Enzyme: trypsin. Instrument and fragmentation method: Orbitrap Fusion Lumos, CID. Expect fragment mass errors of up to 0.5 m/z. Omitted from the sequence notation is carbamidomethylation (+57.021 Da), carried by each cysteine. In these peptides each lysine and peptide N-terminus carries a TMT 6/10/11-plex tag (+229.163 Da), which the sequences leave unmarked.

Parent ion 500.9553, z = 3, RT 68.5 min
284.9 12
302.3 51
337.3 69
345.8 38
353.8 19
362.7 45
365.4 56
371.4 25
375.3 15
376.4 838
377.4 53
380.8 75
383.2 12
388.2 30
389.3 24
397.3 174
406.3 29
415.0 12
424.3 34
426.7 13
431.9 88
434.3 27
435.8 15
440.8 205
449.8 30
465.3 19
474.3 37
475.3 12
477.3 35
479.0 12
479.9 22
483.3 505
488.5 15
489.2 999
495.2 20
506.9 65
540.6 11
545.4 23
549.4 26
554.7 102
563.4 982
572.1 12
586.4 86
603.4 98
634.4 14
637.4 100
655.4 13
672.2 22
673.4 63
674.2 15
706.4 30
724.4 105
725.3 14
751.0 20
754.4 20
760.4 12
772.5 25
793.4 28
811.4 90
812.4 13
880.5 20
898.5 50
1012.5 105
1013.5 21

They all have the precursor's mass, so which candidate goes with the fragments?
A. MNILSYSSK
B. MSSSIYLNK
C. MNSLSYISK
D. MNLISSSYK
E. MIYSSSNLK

The answer is E.

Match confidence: 0.99
Fragment assignments: 302.3 y3++; 345.8 y4++; 362.7 b4++; 376.4 y1; 377.4 y1 iso1; 397.3 b5-H2O++; 406.3 b5++; 440.8 b6-H2O++; 449.8 b6++; 474.3 b2; 475.3 b2 iso1; 489.2 y2; 506.9 b7++; 554.7 b8-H2O++ or b8-NH3++; 563.4 b8++; 586.4 y3-NH3; 603.4 y3; 637.4 b3; 673.4 y4-NH3; 674.2 y4-NH3 iso1; 706.4 b4-H2O; 724.4 b4; 725.3 b4 iso1; 793.4 b5-H2O; 811.4 b5; 812.4 b5 iso1; 880.5 b6-H2O; 898.5 b6; 1012.5 b7; 1013.5 b7 iso1